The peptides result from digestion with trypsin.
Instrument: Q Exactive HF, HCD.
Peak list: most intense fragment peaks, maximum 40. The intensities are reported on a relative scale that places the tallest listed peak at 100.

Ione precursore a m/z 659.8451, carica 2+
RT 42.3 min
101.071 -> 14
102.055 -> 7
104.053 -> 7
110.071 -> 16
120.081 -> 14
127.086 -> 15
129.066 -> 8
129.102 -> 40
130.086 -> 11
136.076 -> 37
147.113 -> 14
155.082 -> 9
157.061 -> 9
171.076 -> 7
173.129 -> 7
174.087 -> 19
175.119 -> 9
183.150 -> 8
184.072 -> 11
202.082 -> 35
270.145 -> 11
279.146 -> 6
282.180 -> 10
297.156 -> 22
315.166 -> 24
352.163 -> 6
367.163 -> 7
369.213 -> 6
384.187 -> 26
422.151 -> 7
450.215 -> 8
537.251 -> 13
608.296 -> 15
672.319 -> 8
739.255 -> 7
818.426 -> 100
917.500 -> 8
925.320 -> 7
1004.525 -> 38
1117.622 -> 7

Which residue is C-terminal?
Lysine, written K.

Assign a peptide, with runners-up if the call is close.
NSISVPIASTSDK
ID confidence: 0.99

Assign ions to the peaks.
y1-H2O 129.102, y1-NH3 130.086, y1 147.113, a2 174.087, b2-H2O 184.072, b2 202.082, internal PIA 282.180, b3-H2O 297.156, b3 315.166, internal PIAS 369.213, b4-H2O 384.187, y4 450.215, y5 537.251, y8 818.426, y9 917.500, y10 1004.525